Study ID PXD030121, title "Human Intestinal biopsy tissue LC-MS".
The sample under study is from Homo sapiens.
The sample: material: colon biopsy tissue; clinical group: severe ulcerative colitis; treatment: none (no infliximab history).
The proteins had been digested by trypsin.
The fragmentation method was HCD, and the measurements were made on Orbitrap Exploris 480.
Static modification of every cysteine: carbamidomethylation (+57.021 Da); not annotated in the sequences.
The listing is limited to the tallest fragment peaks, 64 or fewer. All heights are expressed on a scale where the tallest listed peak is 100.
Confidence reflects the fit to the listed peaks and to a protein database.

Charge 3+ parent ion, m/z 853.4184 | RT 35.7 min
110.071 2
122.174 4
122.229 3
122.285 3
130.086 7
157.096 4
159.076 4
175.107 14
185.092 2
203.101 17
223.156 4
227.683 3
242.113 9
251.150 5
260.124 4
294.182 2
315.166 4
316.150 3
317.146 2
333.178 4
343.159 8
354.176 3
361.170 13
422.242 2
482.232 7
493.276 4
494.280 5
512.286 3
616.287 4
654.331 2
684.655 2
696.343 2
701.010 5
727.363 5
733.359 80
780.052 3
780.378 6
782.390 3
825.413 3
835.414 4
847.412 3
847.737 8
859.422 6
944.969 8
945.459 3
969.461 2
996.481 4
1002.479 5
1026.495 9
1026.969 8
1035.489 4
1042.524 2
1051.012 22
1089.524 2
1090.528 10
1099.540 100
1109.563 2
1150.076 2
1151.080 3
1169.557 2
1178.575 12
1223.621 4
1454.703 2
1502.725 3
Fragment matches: 616.287 is y(5), 859.422 is y(7), 996.481 is y(8), 1109.563 is y(9), 1502.725 is y(12), 944.969 is y(16)^2+, 1002.479 is y(17)^2+, 1051.012 is y(18)^2+, 1099.540 is y(19)^2+, 1150.076 is y(20)^2+, 1178.575 is y(21)^2+, 203.101 is b(2), 260.124 is b(3), 361.170 is b(4), 130.086 is y(1)-NH3, 1090.528 is y(19)-H2O^2+, 1169.557 is y(21)-H2O^2+, 185.092 is b(2)-H2O, 242.113 is b(3)-H2O, 343.159 is b(4)-H2O, 175.107 is a(2), 333.178 is a(4), 847.412 is p-H2O^3+, 847.737 is p-NH3^3+, 159.076 is int. TG, 223.156 is int. LH-CO, 251.150 is int. LH, 494.280 is int. LHSR, 110.071 is imm. H
Suggested sequence: TTGTPPDSSLVTYELHSRPEQDK
Confidence: 0.90
Other candidates: none close
Modifications: none | Molecular formula: C109H172N30O41 | Calculated monoisotopic mass: 2557.2296 Da | Error: +1.5 ppm | Matched intensity: 59% | Bond coverage: 11 of 22 | Protein's organism: Homo sapiens | Observed mass: 2557.233 Da | Residues whose order the peaks leave open: S8-V11, T12-E14, S17-R18, P19-K23